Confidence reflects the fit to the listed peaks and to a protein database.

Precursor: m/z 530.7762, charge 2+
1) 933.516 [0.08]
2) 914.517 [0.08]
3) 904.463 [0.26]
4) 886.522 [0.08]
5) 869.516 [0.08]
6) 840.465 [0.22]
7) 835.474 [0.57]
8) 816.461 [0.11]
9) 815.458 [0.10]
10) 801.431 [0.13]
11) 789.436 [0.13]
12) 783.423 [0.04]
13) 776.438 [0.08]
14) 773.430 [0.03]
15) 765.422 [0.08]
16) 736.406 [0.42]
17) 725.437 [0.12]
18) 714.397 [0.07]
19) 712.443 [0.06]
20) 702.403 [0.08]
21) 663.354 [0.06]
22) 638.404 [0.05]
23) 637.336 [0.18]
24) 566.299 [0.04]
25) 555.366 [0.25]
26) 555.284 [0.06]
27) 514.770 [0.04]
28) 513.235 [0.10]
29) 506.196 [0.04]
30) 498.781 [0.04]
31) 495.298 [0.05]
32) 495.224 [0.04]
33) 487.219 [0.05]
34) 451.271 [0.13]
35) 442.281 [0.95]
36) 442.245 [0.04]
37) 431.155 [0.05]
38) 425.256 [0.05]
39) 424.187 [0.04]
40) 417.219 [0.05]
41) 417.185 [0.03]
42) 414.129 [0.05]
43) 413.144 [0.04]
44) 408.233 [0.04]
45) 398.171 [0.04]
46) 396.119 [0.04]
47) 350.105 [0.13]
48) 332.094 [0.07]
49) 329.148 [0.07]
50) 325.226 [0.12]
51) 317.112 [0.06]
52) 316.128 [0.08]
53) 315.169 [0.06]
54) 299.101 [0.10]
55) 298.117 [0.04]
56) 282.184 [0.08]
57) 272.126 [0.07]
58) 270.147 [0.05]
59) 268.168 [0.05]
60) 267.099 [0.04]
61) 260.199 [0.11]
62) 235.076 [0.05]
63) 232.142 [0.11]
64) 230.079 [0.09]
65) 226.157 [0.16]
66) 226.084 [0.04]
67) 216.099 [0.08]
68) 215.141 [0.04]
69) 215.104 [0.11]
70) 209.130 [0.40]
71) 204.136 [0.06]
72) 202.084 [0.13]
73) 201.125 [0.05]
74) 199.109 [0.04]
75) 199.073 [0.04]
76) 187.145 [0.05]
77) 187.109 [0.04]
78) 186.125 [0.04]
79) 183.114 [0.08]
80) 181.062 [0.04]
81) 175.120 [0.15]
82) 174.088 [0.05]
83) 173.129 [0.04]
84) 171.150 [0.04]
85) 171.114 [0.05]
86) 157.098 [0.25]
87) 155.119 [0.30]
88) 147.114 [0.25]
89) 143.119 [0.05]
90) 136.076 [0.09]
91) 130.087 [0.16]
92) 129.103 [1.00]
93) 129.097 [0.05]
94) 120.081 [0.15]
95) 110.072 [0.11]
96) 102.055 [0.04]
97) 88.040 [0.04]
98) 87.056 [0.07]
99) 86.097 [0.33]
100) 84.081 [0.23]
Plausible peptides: {"GVDSM(ox)IPIGR": "firm, 99%"}
Theoretical neutral mass: 1059.5383 Da
Mass error: -0.4 ppm
Share of listed intensity explained: 39%
Backbone bonds with an ion: 7 of 9
From protein: ATP synthase subunit alpha (atpA, A0A0H5B643)
Location: 156-165
Organism: Prevotella intermedia
Observed mass: 1059.538 Da
What each peak is: [(86.097, "imm L/I"), (88.040, "imm D"), (129.103, "a2+"), (157.098, "b2+"), (175.120, "y1+"), (232.142, "y2+"), (268.168, "internal-PIG"), (272.126, "b3+"), (332.094, "internal-DSM(ox)-H2O"), (350.105, "internal-DSM(ox)"), (425.256, "y4-NH3+"), (442.281, "y4+"), (498.781, "parent-CH4SO++"), (506.196, "b5+"), (555.284, "b6-CH4SO+"), (555.366, "y5+"), (638.404, "y6-CH4SO+"), (702.403, "y6+"), (725.437, "y7-CH4SO+"), (765.422, "b8-CH4SO+"), (789.436, "y7+"), (840.465, "y8-CH4SO+"), (904.463, "y8+")]

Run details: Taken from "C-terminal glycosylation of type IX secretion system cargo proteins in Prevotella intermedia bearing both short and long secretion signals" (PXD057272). Organism(s): Prevotella intermedia ATCC 25611 = DSM 20706. Conditions of this sample: strain: ATCC 25611; medium: brain-heart infusion and tryptic soy broth with hemin, vitamin K and cysteine; time: 24 h growth. Protein digestion was performed with trypsin. Spectra were acquired on Orbitrap Fusion Lumos.